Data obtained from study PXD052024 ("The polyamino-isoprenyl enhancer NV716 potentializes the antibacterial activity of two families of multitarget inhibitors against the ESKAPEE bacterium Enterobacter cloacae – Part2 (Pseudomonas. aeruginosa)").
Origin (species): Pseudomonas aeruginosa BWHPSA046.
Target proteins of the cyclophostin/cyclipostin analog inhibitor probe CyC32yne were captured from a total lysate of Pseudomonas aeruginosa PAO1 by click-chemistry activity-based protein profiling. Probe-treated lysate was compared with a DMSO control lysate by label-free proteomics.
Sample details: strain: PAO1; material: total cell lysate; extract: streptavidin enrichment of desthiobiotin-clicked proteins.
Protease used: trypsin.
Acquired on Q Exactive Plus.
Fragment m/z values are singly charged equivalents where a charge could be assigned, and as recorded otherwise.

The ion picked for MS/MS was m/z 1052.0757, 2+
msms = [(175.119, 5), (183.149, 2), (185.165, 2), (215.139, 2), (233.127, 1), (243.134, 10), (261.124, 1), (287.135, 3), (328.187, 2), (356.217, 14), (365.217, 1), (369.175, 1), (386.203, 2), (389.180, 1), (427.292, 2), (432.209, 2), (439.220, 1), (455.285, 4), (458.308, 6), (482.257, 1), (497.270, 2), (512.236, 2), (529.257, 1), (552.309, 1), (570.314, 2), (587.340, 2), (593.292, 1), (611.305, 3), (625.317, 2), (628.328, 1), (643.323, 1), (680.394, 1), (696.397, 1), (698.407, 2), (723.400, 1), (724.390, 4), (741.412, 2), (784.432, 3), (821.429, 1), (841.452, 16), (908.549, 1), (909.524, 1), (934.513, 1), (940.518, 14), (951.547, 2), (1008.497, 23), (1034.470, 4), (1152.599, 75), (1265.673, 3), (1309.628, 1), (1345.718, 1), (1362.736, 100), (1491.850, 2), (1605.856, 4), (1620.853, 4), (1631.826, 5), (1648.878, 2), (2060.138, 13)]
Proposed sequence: IELVDK(carb)PIPDVGPNDALVR (fairly confident)
Formula: C93H155N25O30
Matched intensity: 77%
Backbone bonds with an ion: 12 of 18
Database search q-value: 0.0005
Neutral mass: 2102.137 Da
Residues the ladder does not order: I1-E2, P9-D10, P13-D15, A16-V18
Annotation: 175.119 (y1); 458.308 (y4); 784.432 (y7); 841.452 (y8); 940.518 (y9); 1152.599 (y11); 1265.673 (y12); 1362.736 (y13); 1648.878 (y15); 243.134 (b2); 356.217 (b3); 455.285 (b4); 570.314 (b5); 741.412 (b6); 951.547 (b8); 1345.718 (y13-NH3); 1631.826 (y15-NH3); 552.309 (b5-H2O); 723.400 (b6-H2O); 724.390 (b6-NH3); 821.429 (b7-NH3); 934.513 (b8-NH3); 215.139 (a2); 427.292 (a4); 287.135 (int DK(carb)); 328.187 (int LVD); 369.175 (int PDVG); 386.203 (int VDK(carb)); 497.270 (int DK(carb)PI)